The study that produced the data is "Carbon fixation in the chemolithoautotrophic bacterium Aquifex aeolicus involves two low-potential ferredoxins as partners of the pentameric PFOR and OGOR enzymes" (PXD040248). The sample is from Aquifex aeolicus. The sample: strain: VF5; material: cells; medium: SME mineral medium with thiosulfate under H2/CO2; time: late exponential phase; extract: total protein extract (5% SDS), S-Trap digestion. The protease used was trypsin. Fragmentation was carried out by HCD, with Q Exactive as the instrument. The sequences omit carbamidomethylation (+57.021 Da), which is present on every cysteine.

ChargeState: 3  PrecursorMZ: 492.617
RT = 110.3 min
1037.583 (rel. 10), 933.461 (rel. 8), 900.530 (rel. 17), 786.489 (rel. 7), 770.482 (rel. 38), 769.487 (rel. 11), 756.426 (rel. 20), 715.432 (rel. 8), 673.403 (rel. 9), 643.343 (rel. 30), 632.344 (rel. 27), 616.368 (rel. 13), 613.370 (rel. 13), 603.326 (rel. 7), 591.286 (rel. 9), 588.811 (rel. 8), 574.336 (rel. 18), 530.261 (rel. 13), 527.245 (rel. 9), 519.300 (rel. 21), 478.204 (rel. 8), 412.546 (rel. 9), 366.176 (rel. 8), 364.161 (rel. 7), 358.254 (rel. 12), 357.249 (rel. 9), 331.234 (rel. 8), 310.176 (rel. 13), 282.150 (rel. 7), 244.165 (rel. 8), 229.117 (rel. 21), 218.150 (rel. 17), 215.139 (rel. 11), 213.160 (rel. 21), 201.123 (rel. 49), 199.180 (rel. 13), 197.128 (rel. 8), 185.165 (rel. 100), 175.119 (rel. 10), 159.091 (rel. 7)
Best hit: IVPEHNIVGWLAK - 0.99
PTMs: none; Chemical formula: C70H110N18O17; Monoisotopic mass: 1474.8296 Da; Explained intensity: 54%; Protein: Ferredoxin oxidoreductase alpha subunit (forA2, O67229); Position in protein: 330-342; Taxon: Aquifex aeolicus
What each peak is:
y2 218.150
y3 331.234
y5 574.336
y6 673.403
y7 786.489
y8 900.530
y9 1037.583
y9++ 519.300
y11++ 632.344
b2 213.160
y2-NH3 201.123
a2 185.165
int VP 197.128
int PEH 364.161
int PEHN 478.204
int PEHNI 591.286
imm W 159.091